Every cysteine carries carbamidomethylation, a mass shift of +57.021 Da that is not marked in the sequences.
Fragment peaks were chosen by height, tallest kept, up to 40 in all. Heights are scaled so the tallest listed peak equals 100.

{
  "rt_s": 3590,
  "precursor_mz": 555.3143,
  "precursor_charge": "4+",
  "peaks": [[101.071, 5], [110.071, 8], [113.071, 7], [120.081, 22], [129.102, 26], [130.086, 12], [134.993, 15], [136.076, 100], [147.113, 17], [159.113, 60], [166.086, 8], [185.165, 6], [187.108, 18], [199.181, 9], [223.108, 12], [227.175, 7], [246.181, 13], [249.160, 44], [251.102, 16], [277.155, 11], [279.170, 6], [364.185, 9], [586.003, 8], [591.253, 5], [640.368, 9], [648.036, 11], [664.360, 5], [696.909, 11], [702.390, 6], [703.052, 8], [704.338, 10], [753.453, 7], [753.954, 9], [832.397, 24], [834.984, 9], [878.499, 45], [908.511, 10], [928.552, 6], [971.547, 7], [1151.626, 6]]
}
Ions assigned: y1 = 147.113 | y2 = 246.181 | y8 = 908.511 | y10 = 1151.626 | y11++ = 640.368 | y12++ = 696.909 | y13++ = 753.453 | y14++ = 834.984 | y15++ = 878.499 | y15+++ = 586.003 | y17++ = 971.547 | y17+++ = 648.036 | y18+++ = 702.390 | b2 = 277.155 | b3 = 364.185 | y1-H2O = 129.102 | y1-NH3 = 130.086 | a2 = 249.160 | SV-CO internal = 159.113 | SV internal = 187.108 | LL-CO internal = 199.181 | YS-CO internal = 223.108 | LL internal = 227.175 | YS internal = 251.102 | Y immonium = 136.076 | y13++ 13C = 753.954
First choice: LYSVSYLLKDKGEYTLVVK
Confidence: very strong
Modifications: none
Chemical formula: C105H168N22O30
Precursor mass error: -0.7 ppm
Intensity explained: 78%
Protein match: Filamin-A (FLNA, P21333)
Location: 2613-2631
Protein's organism: Homo sapiens
Precursor neutral mass: 2217.228 Da
Order not fixed by the main ion series: D10-K11, G12-V17

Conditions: Species of origin: Homo sapiens. Experimental condition: run type: fraction series; material: ureter tissue; clinical group: healthy; extract: whole tissue protein extract, OFFGel isoelectric focusing prefractionation, tryptic digest; method: Q Exactive, 120 min reversed-phase gradient, DDA; fraction: OFFGel fraction 7. Cleavage enzyme: trypsin. Ion dissociation was performed by HCD.